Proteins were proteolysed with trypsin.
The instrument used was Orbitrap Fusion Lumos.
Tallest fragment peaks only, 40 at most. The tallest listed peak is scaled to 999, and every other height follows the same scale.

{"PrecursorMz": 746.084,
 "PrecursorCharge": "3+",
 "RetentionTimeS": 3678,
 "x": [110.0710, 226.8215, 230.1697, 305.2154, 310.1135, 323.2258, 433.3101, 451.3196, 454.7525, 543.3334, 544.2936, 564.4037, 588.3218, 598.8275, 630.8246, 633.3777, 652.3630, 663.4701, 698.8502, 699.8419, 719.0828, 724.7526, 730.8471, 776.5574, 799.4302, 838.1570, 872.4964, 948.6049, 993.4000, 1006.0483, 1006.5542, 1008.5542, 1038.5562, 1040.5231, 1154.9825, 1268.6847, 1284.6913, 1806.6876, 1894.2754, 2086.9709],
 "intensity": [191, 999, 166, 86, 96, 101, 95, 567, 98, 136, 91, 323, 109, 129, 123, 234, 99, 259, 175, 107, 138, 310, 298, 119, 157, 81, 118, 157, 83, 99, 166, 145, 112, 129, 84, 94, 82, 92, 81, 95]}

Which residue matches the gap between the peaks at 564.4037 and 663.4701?
The residue matching the gap of 99.0664 is valine (V), residue mass 99.0684.

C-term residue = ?
It is lysine (K).

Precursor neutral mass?
By the relation M = (m/z − 1.00728) × 3, M is 2235.230 Da.

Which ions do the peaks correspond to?
y_1: 451.3196
y_2: 564.4037
y_3: 663.4701
y_4: 776.5574
y_6: 948.6049
y_7(2+): 543.3334
b_3: 652.3630
b_4: 799.4302
b_10(2+): 730.8471
y_1-18: 433.3101
b_5-64: 872.4964
precursor-64(3+): 724.7526
int. HGD: 310.1135
immonium H: 110.0710
tag ion: 305.2154

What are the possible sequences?
[TMTpro]-M[Oxidation]VTFHTNHGDIVIK[TMTpro] [99%]